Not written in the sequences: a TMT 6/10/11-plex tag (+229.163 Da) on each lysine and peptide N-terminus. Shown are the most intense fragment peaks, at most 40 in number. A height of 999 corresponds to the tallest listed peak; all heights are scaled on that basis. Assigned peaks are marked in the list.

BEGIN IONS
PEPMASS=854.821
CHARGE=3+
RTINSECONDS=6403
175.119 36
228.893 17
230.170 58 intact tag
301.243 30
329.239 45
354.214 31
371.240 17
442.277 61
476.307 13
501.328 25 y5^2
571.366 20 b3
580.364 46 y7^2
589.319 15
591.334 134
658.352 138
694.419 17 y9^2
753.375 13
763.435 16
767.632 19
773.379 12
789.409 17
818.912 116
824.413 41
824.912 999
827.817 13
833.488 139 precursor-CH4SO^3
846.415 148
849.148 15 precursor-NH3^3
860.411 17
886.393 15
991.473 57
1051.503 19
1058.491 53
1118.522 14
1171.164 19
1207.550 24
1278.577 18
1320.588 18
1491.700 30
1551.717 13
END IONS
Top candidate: LIDQTM[Oxidation]IDLDGTPNKGK, 0.90
Molecular formula: C103[13C]12H195N24[15N]3O35S
Theoretical neutral mass: 2561.4343 Da
Backbone bonds with an ion: 4 of 16
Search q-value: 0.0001
From protein: Enolase (eno, A0A171JAF8)
Location: 89-105
Taxon: Lacticaseibacillus rhamnosus
Neutral mass: 2561.441 Da
Order not fixed by the main ion series: L1-D3, Q4-D8, L9-D10, G11-T12, P13-K17

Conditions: Sample origin: Lacticaseibacillus rhamnosus. Experimental condition: strain: BS-Pro-8 (KCTC 15876BP); material: bacterial vesicles (extracellular vesicles and cell-derived vesicles, pooled); method: TMT 6-plex, nano-LC C18, Orbitrap Exploris 480; tmt channels: extracellular vesicles and cell-derived vesicles. Proteolysis: trypsin. Fragmentation | HCD.